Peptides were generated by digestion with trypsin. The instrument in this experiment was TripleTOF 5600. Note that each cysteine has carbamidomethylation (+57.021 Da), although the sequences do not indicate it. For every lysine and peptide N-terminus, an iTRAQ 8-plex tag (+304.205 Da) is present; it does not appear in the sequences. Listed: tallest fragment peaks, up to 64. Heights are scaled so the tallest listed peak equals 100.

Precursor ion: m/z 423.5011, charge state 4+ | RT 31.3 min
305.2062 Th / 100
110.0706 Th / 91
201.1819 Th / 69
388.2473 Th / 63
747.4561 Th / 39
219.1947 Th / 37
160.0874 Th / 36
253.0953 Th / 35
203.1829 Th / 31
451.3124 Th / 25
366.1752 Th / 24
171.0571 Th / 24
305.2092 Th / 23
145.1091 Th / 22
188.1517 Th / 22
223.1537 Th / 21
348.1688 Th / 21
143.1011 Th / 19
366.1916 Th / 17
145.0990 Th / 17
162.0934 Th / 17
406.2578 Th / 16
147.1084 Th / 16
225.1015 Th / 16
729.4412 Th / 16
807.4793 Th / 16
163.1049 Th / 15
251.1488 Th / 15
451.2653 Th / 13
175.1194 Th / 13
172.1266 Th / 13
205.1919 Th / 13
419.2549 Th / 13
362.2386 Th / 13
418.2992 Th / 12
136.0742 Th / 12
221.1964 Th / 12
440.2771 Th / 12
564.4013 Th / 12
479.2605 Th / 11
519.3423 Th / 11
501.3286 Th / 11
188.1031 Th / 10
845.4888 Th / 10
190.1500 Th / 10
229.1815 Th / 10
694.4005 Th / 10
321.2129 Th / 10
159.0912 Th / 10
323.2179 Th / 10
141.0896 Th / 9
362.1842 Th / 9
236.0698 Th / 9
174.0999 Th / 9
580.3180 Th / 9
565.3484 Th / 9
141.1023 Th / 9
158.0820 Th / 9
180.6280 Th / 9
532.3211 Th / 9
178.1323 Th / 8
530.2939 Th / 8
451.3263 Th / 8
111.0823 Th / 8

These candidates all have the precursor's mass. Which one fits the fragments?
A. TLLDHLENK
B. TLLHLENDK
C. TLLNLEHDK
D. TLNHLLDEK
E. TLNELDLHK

Option: A; peptide: TLLDHLENK. b and y ions with a match: 7 for A, 4 for B, 4 for C, 3 for D and 3 for E.

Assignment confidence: confident, 99%
Fragment annotation:
451.3124 y1
694.4005 y3
807.4793 y4
530.2939 y6^2
406.2578 b1
519.3423 b2
747.4561 b4
501.3286 b2-18
729.4412 b4-18
419.2549 p-17^4
366.1752 LDH internal
479.2605 LLDH internal
110.0706 Imm-H
305.2092 whole tag